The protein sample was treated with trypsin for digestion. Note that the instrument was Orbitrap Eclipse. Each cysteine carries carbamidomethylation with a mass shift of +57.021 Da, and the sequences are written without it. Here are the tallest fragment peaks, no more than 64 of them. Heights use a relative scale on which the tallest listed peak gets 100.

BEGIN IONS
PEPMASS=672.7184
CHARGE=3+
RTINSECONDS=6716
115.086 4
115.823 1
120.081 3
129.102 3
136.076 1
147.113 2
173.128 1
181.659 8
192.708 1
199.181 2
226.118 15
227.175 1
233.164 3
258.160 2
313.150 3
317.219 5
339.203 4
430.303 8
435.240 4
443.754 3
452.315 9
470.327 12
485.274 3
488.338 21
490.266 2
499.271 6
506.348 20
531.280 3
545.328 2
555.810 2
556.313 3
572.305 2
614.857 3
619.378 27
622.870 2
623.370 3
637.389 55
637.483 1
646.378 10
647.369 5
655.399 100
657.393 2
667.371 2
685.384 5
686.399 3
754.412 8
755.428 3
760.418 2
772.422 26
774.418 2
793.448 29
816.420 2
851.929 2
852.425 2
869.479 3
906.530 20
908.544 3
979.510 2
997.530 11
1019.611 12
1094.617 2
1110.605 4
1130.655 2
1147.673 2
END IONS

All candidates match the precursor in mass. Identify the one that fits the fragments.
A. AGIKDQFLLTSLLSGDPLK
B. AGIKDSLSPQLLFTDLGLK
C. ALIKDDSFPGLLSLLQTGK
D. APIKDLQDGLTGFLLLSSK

Select B (AGIKDSLSPQLLFTDLGLK).

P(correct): 99%
What each peak is: 120.08 (F immonium), 129.10 (y1-H2O), 147.11 (y1), 313.15 (int. SPQ), 317.22 (y3), 339.20 (int. PQL), 430.30 (y4), 435.24 (b9^2), 485.27 (b5), 490.27 (b10-H2O^2), 499.27 (b10^2), 545.33 (y5), 555.81 (b11^2), 556.31 (b11^2+i), 572.31 (b6), 622.87 (y11^2), 623.37 (y11^2+i), 646.38 (y6), 657.39 (a7), 667.37 (b7-H2O), 685.38 (b7), 754.41 (b8-H2O), 772.42 (b8), 793.45 (y7), 869.48 (b9), 906.53 (y8), 979.51 (b10-H2O), 997.53 (b10), 1019.61 (y9), 1110.61 (b11), 1130.66 (y10-NH3), 1147.67 (y10)